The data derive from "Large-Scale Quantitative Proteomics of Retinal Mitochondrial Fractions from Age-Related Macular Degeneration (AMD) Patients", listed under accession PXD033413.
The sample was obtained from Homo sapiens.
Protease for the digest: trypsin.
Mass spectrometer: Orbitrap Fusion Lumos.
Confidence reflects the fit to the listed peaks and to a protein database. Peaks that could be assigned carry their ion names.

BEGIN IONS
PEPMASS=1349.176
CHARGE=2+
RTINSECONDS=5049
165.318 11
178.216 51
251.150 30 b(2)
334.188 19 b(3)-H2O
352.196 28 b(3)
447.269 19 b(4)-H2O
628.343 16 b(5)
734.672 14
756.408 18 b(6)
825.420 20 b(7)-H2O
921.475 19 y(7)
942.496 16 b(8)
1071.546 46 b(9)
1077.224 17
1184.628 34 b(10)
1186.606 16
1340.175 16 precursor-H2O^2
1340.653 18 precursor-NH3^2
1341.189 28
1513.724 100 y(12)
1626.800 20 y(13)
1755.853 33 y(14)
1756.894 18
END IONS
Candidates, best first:
1. LHTIYQSVELPETHQMLLQTC(cam)R | good, 90%
Mods: carbamidomethylation on C21 | Chemical formula: C117H189N33O36S2 | Calculated mass: 2696.3414 Da | Explained intensity: 74% | Cleavages seen: 8 of 21 | Protein: Short-chain specific acyl-CoA dehydrogenase, mitochondrial (ACADS, P16219) | Organism: Homo sapiens | Observed mass: 2696.337 Da | Cleavage: one end was not made by the enzyme | Stretches of unproven order: L1-H2, I4-Y5, S7-V8, P11-Q15, M16-R22